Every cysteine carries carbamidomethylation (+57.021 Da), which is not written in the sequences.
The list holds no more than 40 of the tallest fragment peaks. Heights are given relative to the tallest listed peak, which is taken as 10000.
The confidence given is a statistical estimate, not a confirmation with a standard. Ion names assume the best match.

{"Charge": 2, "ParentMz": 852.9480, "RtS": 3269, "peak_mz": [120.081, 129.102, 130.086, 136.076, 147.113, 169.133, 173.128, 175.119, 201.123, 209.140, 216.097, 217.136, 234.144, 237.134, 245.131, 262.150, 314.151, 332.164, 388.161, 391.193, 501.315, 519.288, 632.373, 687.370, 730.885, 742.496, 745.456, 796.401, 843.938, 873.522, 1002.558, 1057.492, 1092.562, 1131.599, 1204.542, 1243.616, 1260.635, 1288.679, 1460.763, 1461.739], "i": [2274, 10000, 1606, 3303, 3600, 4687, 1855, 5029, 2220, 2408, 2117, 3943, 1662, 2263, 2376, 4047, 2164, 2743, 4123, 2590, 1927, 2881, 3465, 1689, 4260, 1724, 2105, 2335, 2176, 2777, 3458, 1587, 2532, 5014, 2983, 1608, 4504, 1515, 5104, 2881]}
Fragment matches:
ion	m/z
y1	175.119
y2	262.150
y3	391.193
y4	519.288
y5	632.373
y6	745.456
y7	873.522
y8	1002.558
y9	1131.599
y10	1260.635
y11²⁺	687.370
y12	1460.763
y12²⁺	730.885
y13²⁺	796.401
b2	245.131
b3	332.164
y10-NH3	1243.616
b3-H2O	314.151
a2	217.136
precursor-H2O²⁺	843.938
internal SL-CO	173.128
internal SL	201.123
Call: LMSLEEEQILKESR [99%]
Modifications: none; Calculated monoisotopic mass: 1703.8764 Da; Backbone bonds with an ion: 13 of 13; Precursor neutral mass: 1703.881 Da

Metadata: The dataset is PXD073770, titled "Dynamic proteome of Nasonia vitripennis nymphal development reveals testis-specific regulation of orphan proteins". Sample organism: Nasonia vitripennis. The protease used was trypsin. The instrument was Q Exactive HF.